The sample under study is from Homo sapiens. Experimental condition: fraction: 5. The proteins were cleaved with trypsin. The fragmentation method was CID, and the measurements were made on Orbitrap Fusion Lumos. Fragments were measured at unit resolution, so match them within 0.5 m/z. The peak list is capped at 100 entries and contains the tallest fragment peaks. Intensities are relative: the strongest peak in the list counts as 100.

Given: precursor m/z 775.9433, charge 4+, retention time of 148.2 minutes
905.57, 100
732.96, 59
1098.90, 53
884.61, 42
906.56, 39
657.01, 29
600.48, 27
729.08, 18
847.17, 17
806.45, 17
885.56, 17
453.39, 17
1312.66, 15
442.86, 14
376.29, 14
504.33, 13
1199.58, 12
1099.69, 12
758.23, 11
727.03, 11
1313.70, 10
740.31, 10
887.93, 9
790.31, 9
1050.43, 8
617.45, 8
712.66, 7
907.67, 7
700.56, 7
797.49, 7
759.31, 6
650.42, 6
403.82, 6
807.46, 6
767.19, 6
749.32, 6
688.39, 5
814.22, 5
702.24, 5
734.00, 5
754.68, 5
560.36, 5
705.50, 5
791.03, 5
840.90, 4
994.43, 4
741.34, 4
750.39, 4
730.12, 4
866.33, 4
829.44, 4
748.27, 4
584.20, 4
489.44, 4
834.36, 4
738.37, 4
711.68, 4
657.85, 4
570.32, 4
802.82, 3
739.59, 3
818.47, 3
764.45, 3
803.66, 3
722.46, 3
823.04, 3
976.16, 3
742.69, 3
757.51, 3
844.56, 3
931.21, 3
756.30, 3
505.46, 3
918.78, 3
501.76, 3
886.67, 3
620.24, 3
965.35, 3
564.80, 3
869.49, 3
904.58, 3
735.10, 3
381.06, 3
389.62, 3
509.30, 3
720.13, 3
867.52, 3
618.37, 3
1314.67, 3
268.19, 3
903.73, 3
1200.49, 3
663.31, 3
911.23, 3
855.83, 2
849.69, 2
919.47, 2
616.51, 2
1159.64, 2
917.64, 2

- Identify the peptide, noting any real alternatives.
  [TMT6plex]-SYAVVGVPPDIM[Oxidation]GIGPAYAIPVALQK[TMT6plex]
Posterior probability: 0.99
Runners-up: none in contention

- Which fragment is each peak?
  {"376.29": "y1", "442.86": "y6^2", "453.39": "b7^2", "504.33": "y2", "505.46": "y2 iso1", "600.48": "y3-NH3", "617.45": "y3", "618.37": "y3 iso1", "650.42": "b4", "688.39": "y4", "729.08": "y12^2", "806.45": "b6", "807.46": "b6 iso1", "884.61": "y6", "885.56": "y6 iso1", "887.93": "y15^2", "905.57": "b7", "906.56": "b7 iso1", "1098.90": "y19^2"}